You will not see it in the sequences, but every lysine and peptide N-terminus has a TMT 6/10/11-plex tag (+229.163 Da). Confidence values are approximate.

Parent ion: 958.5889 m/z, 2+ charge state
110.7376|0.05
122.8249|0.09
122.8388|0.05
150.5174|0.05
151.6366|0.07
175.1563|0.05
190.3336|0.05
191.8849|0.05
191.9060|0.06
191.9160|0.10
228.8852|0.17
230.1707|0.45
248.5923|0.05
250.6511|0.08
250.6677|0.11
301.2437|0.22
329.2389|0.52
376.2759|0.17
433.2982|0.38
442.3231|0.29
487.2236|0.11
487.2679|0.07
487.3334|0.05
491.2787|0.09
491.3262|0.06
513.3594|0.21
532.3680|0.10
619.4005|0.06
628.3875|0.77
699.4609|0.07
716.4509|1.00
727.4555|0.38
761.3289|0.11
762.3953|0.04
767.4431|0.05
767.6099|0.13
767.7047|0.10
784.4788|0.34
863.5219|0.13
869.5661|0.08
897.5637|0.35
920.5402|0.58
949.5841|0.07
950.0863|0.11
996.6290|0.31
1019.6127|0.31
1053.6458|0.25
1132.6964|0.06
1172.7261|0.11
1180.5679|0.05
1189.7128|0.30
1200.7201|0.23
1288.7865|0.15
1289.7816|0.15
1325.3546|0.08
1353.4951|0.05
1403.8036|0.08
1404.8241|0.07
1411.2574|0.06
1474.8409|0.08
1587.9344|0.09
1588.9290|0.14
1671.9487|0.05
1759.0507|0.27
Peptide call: VLADVGLVGFPSVGK - almost certain, 99%
PTMs: only the fixed ones | Cleavages seen: 14 of 14 | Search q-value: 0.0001 | From protein: GTPase Obg (obgE, A0AAP8J200) | Position in protein: 157-171 | Precursor neutral mass: 1915.163 Da | Order taken from the database: none
What each peak is:
230.1707,intact tag
301.2437,a1+
329.2389,b1+
376.2759,y1+
433.2982,y2+
442.3231,b2+
513.3594,b3+
532.3680,y3+
619.4005,y4+
628.3875,b4+
699.4609,a5+
716.4509,y5+
727.4555,b5+
784.4788,b6+
863.5219,y6+
869.5661,a7+
897.5637,b7+
920.5402,y7+
949.5841,precursor-H2O++
950.0863,precursor-H2O++ isotope
996.6290,b8+
1019.6127,y8+
1053.6458,b9+
1132.6964,y9+
1172.7261,a10+
1189.7128,y10+
1200.7201,b10+
1288.7865,y11+
1289.7816,y11+ isotope
1403.8036,y12+
1474.8409,y13+
1587.9344,y14+
1588.9290,y14+ isotope

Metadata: The sample was taken from Lacticaseibacillus rhamnosus. enzyme=trypsin. Dissociation method: HCD.